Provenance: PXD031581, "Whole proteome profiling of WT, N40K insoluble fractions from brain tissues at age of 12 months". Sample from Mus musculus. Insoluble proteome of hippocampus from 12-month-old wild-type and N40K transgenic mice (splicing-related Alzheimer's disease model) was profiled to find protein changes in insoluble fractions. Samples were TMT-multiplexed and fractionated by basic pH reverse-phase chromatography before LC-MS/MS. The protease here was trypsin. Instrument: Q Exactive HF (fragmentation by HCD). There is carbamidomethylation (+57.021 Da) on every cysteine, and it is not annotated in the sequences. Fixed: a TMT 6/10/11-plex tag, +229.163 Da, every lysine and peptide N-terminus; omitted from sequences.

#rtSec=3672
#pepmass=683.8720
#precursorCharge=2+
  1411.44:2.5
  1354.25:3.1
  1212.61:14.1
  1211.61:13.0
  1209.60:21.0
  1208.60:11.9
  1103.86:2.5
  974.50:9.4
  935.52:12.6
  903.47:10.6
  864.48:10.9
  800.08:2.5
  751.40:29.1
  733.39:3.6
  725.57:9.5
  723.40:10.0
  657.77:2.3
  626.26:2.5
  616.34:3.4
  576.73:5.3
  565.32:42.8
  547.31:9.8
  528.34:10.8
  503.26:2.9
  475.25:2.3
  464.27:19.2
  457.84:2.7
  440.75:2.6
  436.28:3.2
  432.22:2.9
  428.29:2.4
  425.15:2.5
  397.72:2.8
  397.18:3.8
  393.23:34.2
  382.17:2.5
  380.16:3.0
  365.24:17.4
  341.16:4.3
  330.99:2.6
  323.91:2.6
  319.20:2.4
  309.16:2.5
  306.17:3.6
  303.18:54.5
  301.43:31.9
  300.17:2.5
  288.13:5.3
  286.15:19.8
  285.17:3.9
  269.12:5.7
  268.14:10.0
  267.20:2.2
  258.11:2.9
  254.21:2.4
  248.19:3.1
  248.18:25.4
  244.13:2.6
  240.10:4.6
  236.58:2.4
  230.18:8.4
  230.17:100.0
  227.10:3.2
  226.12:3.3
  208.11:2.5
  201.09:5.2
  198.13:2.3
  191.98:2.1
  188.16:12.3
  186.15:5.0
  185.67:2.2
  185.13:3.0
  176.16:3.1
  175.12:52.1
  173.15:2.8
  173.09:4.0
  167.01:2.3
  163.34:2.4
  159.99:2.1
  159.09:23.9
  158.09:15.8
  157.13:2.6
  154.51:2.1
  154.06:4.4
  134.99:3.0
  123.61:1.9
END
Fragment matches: {"175.12": "y(1)", "303.18": "y(2)", "432.22": "y(3)", "503.26": "y(4)", "616.34": "y(5)", "903.47": "y(7)", "974.50": "y(8)", "393.23": "b(1)", "464.27": "b(2)", "565.32": "b(3)", "751.40": "b(4)", "864.48": "b(5)", "935.52": "b(6)", "158.09": "y(1)-17", "285.17": "y(2)-18", "286.15": "y(2)-17", "547.31": "b(3)-18", "733.39": "b(4)-18", "365.24": "a(1)", "436.28": "a(2)", "723.40": "a(4)", "157.13": "int LA-28", "173.09": "int AT", "185.13": "int LA", "201.09": "int AE", "240.10": "int EQ-18", "258.11": "int EQ", "288.13": "int TW", "300.17": "int WL", "159.09": "imm. W", "230.17": "whole tag"}
Top candidate: YATWLAEQR
Est. probability: 0.99
PTMs: only the fixed ones
Formula: C60[13C]4H96N15[15N]O17
Monoisotopic mass: 1365.7244 Da
Share of listed intensity explained: 64%
Bonds covered: 8 of 8
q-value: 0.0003
Protein's organism: Mus musculus
Observed mass: 1365.729 Da